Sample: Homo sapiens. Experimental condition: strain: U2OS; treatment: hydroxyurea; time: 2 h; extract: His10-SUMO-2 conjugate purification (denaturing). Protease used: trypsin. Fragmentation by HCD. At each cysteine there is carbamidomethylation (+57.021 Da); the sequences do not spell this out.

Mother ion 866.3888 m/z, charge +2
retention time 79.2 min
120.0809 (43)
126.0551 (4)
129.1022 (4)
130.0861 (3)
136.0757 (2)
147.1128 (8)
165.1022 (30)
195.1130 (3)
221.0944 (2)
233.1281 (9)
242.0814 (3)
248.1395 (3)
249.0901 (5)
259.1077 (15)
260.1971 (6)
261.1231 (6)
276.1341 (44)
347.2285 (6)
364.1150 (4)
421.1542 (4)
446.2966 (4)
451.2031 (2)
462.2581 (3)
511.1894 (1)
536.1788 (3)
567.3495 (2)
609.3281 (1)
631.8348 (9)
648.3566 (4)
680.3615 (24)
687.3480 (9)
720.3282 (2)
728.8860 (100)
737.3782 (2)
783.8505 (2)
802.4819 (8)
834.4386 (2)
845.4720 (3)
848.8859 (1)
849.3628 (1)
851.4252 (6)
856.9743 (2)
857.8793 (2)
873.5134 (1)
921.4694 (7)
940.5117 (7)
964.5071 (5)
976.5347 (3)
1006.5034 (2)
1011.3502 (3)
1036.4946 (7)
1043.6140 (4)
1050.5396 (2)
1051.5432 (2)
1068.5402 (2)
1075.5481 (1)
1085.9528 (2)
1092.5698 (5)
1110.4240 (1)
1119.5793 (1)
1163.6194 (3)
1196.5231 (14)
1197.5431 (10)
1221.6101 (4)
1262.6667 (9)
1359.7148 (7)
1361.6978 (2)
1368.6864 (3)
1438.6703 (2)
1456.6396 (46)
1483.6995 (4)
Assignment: FQPYCDSWSDVSLK
Probability: 0.99
Theoretical neutral mass: 1730.7610 Da; Mass error: +1.2 ppm; Intensity explained: 41%; Cleavages seen: 10 of 13; Protein: Zinc finger and BTB domain-containing protein 25 (ZBTB25, P24278); Residues: 392-405; Organism: Homo sapiens; Measured neutral mass: 1730.763 Da
Peak annotations:
mz,ion
120.0809,imm(F)
129.1022,y1-H2O
130.0861,y1-NH3
136.0757,imm(Y)
147.1128,y1
248.1395,a2
259.1077,b2-NH3
260.1971,y2
276.1341,b2
347.2285,y3
421.1542,internal PYC
446.2966,y4
536.1788,internal PYCD
648.3566,y6
783.8505,y13-H2O^2
834.4386,y7
857.8793,p-NH3^2
921.4694,y8
1036.4946,y9
1196.5231,y10
1456.6396,y12